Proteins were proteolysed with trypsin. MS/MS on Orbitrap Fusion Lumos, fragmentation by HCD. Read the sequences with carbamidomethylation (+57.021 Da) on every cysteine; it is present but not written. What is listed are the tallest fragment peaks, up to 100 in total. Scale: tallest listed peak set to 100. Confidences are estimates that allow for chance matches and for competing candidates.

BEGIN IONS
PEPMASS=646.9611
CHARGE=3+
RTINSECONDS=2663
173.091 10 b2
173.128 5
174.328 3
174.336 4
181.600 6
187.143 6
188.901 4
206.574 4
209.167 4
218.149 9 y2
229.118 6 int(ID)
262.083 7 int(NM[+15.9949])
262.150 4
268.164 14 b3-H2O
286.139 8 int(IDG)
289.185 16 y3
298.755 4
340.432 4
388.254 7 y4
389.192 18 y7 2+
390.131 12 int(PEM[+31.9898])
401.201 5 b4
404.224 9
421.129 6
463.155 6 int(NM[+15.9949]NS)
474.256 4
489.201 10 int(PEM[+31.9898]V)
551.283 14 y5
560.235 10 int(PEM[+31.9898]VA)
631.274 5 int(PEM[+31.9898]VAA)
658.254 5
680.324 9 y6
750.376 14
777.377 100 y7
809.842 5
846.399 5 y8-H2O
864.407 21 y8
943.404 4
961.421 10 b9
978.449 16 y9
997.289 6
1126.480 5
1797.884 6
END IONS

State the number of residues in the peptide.
Length: 18 residues.

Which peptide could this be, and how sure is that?
ATIDGLENM[+15.9949]NSPEM[+31.9898]VAAK, 90%

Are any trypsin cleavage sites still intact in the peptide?
There are none.

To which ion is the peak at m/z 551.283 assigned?
The peak at m/z 551.283 is the ion y5, which here means the last 5 residues (MVAAK), charge 1+.

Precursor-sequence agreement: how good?
theoretical_mz=646.9643; error=-4.9 ppm.